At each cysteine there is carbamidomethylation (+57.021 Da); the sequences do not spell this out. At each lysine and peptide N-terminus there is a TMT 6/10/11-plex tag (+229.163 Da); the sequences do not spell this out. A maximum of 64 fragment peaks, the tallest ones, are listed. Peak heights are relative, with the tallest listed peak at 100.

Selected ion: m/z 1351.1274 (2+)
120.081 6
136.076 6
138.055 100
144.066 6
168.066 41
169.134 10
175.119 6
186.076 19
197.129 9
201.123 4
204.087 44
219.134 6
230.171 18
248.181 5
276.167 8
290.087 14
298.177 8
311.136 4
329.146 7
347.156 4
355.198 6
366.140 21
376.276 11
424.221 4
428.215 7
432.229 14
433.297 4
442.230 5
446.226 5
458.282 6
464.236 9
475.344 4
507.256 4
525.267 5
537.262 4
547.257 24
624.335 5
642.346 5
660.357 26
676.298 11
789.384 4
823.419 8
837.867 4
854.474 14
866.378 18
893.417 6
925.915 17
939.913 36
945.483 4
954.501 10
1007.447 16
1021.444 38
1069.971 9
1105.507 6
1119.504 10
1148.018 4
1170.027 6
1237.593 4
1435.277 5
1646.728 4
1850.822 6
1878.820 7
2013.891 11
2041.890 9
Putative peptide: SDDEIRYECNYGFYPVTGSTV [99%]
Elemental formula: C116[13C]4H174N27[15N]O41S
Precursor mass error: +6.9 ppm
Matched intensity: 44%
Backbone bonds with an ion: 14 of 20
Specificity: one end was not made by the enzyme
Fragment annotation: 219.134 y2 +TV, 464.236 y5 +TGS, 660.357 y7 +PV, 823.419 y8 +Y, 432.229 b2 +SD, 547.257 b3 +D, 676.298 b4 +E, 789.384 b5 +I, 945.483 b6 +R, 1237.593 b8 +YE, 837.867 b11 2+ +CNY, 866.378 b12 2+ +G, 1878.820 b13 +F, 939.913 b13 2+, 2041.890 b14 +Y, 1021.444 b14 2+, 1069.971 b15 2+ +P, 1119.504 b16 2+ +V, 1170.027 b17 2+ +T, 201.123 y2-H2O, 446.226 y5-H2O, 642.346 y7-H2O, 1850.822 a13, 2013.891 a14, 298.177 int(PVT), 347.156 int(TGST), 355.198 int(PVTG), 442.230 int(PVTGS), 120.081 immonium F, 136.076 immonium Y, 230.171 intact tag

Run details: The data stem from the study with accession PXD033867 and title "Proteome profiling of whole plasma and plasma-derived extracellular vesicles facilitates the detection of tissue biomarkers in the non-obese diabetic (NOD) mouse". The sample was obtained from Mus musculus. Plasma from pre-diabetic NOD mice (a type 1 diabetes model) was profiled as whole depleted plasma and as plasma-derived extracellular vesicle fractions. The aim was to test whether parallel analysis increases proteome depth and helps find tissue-enriched proteins. Recorded for this sample: strain: NOD; fraction: HiRIEF fraction 02. Peptides were produced with trypsin as the protease. Instrument: Q Exactive HF; fragmentation: HCD.